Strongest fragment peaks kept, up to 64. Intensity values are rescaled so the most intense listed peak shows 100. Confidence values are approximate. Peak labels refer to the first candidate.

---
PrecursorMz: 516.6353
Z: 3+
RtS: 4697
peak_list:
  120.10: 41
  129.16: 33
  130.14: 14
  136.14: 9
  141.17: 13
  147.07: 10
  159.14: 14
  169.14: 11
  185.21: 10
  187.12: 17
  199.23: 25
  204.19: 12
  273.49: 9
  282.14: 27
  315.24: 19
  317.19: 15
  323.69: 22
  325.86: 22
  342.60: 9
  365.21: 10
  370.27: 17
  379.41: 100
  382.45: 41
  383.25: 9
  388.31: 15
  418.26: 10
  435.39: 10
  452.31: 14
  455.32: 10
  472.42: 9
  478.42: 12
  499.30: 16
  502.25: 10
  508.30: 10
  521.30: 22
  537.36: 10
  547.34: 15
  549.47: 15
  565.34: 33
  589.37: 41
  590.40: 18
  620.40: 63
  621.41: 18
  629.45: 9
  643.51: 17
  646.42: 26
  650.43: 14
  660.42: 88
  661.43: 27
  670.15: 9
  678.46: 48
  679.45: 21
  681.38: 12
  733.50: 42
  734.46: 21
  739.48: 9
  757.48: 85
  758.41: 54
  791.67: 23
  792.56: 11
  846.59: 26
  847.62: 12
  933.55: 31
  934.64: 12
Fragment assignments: 147.07 -> y1 +K | 204.19 -> y2 +G | 388.31 -> y4 +LA | 502.25 -> y5 +N | 589.37 -> y6 +S | 660.42 -> y7 +A | 757.48 -> y8 +P | 379.41 -> y8++ | 478.42 -> b4 | 565.34 -> b5 +S | 678.46 -> b6 +L | 129.16 -> y1-H2O | 187.12 -> y2-NH3 | 547.34 -> b5-H2O | 537.36 -> a5 | 650.43 -> a6 | 370.27 -> y4-H2O or y8-H2O++ | 590.40 -> y6 iso1 | 679.45 -> b6 iso1 | 758.41 -> y8 iso1
Matches:
- LNLHSLLPASNLAGK: 98%
Modified residues: none | Theoretical neutral mass: 1546.8831 Da | Share of listed intensity explained: 45% | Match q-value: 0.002 | Observed mass: 1546.884 Da

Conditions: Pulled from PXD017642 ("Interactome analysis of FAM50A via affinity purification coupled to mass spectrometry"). Taxon: Homo sapiens. Sample details: strain: HEK-293T/17; material: cells, whole-cell extract; extract: streptavidin affinity purification, on-bead tryptic digest. Digest: trypsin. Instrument used: Orbitrap Fusion. Fragmentation used: HCD. Expect fragment mass errors of up to 0.5 m/z.